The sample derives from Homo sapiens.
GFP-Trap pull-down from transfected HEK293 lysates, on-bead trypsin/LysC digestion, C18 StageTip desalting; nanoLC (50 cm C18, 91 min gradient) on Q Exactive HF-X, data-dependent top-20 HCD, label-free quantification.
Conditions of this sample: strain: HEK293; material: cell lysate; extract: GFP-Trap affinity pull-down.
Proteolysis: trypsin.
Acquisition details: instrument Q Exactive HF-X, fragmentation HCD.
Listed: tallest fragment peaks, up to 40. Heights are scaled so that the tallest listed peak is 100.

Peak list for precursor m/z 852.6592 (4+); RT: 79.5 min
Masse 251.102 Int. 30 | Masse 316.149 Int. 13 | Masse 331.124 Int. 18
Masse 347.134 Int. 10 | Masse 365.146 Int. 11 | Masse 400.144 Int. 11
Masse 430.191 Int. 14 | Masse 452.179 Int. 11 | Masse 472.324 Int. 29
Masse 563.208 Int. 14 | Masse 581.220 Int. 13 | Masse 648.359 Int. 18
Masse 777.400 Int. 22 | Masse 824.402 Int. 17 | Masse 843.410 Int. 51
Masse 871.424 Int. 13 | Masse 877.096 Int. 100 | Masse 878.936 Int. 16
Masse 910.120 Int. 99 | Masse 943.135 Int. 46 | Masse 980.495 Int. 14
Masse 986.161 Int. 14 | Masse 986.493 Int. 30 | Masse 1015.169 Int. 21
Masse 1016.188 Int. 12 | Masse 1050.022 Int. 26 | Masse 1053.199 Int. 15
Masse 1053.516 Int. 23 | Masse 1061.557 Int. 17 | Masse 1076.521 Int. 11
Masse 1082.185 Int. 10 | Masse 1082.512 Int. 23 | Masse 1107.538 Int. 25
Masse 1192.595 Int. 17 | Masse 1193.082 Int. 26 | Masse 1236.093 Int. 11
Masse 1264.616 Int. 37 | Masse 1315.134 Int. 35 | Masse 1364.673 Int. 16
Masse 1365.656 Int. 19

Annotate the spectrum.
y23 3+ at 877.096, y24 3+ at 910.120, y22 3+ at 843.410, y25 3+ at 943.135, y22 2+ at 1264.616, y23 2+ at 1315.134, b2 at 251.102, y26 3+ iso1 at 986.493, y4 at 472.324, y17 2+ at 1050.022, y18 2+ at 1107.538, y29 3+ iso1 at 1082.512, y12 2+ at 777.400, y27 3+ at 1015.169, internal NSE at 331.124, y10 2+ at 648.359, y20 2+ at 1192.595, y21 3+ at 824.402, y24 2+ at 1364.673, y28 3+ at 1053.199, y26 3+ at 986.161, internal NSEV at 430.191, b5-H2O at 563.208, b5 at 581.220, internal SEV at 316.149, b4 at 452.179, y21 2+ at 1236.093, b3 at 365.146, y29 3+ at 1082.185, b3-H2O at 347.134

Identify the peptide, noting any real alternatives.
YSNSEVVTGSGLDSQKSDEEYRELFDLALR
ID confidence: 99%

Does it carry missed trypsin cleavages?
2 in total, after K16 and R22.

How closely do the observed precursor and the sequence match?
Theoretical m/z = 852.6614, thus error = -2.6 ppm.

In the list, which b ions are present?
b2, b3, b4 and b5.